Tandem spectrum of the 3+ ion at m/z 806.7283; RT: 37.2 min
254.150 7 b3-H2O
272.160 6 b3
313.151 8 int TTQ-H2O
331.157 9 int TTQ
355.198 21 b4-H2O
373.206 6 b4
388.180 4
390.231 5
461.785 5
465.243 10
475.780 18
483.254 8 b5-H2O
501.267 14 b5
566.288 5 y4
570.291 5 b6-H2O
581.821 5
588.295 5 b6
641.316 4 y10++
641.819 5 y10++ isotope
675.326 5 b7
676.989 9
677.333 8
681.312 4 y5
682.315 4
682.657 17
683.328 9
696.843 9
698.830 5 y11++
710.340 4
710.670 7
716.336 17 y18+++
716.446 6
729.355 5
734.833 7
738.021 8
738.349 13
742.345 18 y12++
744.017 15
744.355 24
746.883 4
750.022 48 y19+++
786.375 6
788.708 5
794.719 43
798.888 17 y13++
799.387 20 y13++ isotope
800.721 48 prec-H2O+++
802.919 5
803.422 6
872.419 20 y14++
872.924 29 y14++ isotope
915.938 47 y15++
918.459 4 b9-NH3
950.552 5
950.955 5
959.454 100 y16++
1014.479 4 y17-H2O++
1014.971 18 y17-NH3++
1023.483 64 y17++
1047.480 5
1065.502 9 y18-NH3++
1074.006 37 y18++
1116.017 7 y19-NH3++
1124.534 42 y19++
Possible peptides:
  GITTQSSFLSDLETEKDQYQK, very high, 99%
Modified residues: none | Elemental formula: C104H164N26O40 | Theoretical neutral mass: 2417.1598 Da | Matched intensity: 71% | Cleavages seen: 12 of 20 | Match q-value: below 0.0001 | Stretches of unproven order: G1-I2, L12-K16, Q18-K21

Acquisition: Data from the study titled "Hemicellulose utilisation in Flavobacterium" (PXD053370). This one is from Flavobacterium sp. F52. Sample conditions: strain: DSM2064 (UW101); material: whole cells; medium: minimal A medium with glucose. Proteins were subjected to digestion with trypsin. For these measurements the instrument was Orbitrap Fusion.